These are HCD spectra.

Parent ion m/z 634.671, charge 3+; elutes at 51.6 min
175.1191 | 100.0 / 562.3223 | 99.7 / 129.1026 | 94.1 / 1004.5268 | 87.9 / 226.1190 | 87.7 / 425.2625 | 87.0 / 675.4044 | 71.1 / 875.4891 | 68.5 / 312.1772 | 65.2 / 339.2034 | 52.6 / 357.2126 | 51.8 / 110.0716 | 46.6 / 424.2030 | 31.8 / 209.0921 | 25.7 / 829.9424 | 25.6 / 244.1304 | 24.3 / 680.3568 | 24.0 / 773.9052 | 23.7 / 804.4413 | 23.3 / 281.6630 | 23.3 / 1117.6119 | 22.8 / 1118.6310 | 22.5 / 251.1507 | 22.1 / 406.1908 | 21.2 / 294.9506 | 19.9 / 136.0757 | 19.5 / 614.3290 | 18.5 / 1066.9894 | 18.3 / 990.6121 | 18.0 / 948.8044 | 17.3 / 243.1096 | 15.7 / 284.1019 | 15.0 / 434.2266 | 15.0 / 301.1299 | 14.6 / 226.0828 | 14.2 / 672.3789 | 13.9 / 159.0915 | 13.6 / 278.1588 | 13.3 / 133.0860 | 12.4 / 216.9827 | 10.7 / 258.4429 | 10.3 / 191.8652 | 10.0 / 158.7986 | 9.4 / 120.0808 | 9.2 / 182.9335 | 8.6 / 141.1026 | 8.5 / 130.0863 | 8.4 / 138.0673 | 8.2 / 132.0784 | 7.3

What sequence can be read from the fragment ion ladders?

Given a precursor m/z of 634.671 and a charge of 3+, the neutral mass equals 1900.991 Da.

y ions in order from the C-terminus, measured from water plus a proton (19.018):
y1 175.1191: +156.1013 = R
y2 312.1772: +137.0581 = H
y3 425.2625: +113.0853 = L/I
y4 562.3223: +137.0598 = H
y5 675.4044: +113.0821 = L/I
y6 804.4413: +129.0369 = E
y7 875.4891: +71.0478 = A
y8 1004.5268: +129.0377 = E
y9 1117.6119: +113.0851 = L/I
Step from the final y ion to the whole peptide (MH+): 784.39 = an open gap

b ions, from the N-terminus, starting at a proton (1.007):
b2 244.1304: +243.1231 = a gap consistent with D + K, or R + S
b3 357.2126: +113.0822 = L/I

From b 357.2126, y 1117.6119 and the neutral mass: 428.18 = an open gap

Result: [243.1231]L[428.18]LEAELHLHR, incomplete where a mass is shown. Read L as L or I.

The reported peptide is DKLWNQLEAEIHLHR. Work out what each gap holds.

Gap 243.1231 -> DK (243.122)
Gap 428.18 -> WNQ (428.181)
Whole peptide: calculated 1900.991 Da, measured 1900.991.

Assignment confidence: 99%
Peak identities: 175.1191 [y1], 312.1772 [y2], 425.2625 [y3], 562.3223 [y4], 281.6630 [y4 2+], 675.4044 [y5], 804.4413 [y6], 875.4891 [y7], 1004.5268 [y8], 1117.6119 [y9], 680.3568 [y11 2+], 829.9424 [y13 2+], 244.1304 [b2], 357.2126 [b3], 614.3290 [y10-H2O 2+], 226.1190 [b2-H2O], 339.2034 [b3-H2O], 243.1096 [int. NQ], 251.1507 [int. IH], 301.1299 [int. WN], 110.0716 [immonium H], 159.0915 [immonium W]